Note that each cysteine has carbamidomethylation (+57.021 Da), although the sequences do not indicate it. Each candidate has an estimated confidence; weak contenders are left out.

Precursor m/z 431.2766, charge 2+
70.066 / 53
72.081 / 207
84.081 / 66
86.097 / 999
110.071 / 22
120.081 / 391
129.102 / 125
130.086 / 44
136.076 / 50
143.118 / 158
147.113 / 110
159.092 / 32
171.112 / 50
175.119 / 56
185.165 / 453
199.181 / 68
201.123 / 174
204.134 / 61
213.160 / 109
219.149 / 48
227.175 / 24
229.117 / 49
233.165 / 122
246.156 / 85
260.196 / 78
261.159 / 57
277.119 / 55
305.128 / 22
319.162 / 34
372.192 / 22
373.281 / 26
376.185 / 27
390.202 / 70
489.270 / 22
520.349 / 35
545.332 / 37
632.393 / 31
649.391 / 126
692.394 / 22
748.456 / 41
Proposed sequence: LVEFLIK
Chance of being right: 0.99
Other candidates: none close
PTMs: none; Cleavages seen: 6 of 6; Protein: Protein Mo25 (PSYICH_LOCUS6002, A0A9P0CK30); Position in protein: 299-305; Protein's organism: Psylliodes chrysocephalus
Peak labels: Imm-V at 72.081, Imm-K-NH3 at 84.081, Imm-L/I at 86.097, Imm-F at 120.081, y1-H2O at 129.102, y1-NH3 at 130.086, y1 at 147.113, a2 at 185.165, LI-CO internal at 199.181, VE-CO internal at 201.123, b2 at 213.160, LI internal at 227.175, VE internal at 229.117, FL-CO internal at 233.165, y2 at 260.196, FL internal at 261.159, EF internal at 277.119, EFL-H2O internal at 372.192, y3 at 373.281, VEF internal at 376.185, EFL internal at 390.202, b4 at 489.270, y4 at 520.349, y5 at 649.391, y6 at 748.456

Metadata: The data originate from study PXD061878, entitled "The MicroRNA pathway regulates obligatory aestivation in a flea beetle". The origin of the sample is Psylliodes chrysocephalus. Conditions of this sample: material: whole body, adult females (pool of 4). Proteins were proteolysed with trypsin. Run on Q Exactive, fragmented with HCD.